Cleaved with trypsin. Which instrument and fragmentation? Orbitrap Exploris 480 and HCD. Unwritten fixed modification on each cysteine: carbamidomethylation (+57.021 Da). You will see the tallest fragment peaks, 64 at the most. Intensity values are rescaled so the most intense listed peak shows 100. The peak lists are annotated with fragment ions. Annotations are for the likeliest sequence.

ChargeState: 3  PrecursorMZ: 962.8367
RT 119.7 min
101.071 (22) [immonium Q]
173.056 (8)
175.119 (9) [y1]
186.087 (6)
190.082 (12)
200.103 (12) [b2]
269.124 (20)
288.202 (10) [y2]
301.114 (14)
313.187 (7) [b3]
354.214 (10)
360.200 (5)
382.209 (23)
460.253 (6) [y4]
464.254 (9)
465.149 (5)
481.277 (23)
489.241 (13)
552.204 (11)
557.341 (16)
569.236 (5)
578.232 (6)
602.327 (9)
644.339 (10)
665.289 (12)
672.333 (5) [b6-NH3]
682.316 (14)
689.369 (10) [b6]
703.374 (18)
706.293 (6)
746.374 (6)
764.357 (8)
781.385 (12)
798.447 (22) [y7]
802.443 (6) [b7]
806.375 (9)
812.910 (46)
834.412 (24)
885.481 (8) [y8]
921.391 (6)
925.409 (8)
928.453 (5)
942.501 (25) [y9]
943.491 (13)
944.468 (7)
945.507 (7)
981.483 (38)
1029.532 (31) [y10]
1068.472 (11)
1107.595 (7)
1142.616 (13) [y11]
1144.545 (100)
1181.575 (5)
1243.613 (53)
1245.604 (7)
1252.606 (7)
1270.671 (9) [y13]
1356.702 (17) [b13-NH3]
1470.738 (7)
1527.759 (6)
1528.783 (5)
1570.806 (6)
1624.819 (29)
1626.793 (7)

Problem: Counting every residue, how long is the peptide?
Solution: Peptide length = 28 residues.

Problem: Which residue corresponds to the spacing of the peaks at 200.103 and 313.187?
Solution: The gap comes to 113.084. The residue that fits is leucine or isoleucine (L/I), residue mass 113.084.

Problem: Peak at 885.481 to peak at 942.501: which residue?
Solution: Gap of 57.020 observed, consistent with residue mass 57.021 for glycine (G).

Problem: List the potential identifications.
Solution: AQLYNVINSVTIGDQGALSGSPQLGDLR
Conf.: very high
Probable co-eluting peptide: DGQPGNLVYFMTIENAR/2 at m/z 962.96, with 173.056 -> b2 | 301.114 -> b3 | 360.200 -> y3 | 489.241 -> y4 | 602.327 -> y5 | 682.316 -> b7 | 703.374 -> y6 | 781.385 -> b8 | 834.412 -> y7 | 981.483 -> y8 | 1144.545 -> y9 | 1243.613 -> y10 | 1470.738 -> y12 | 1527.759 -> y13 | 1624.819 -> y14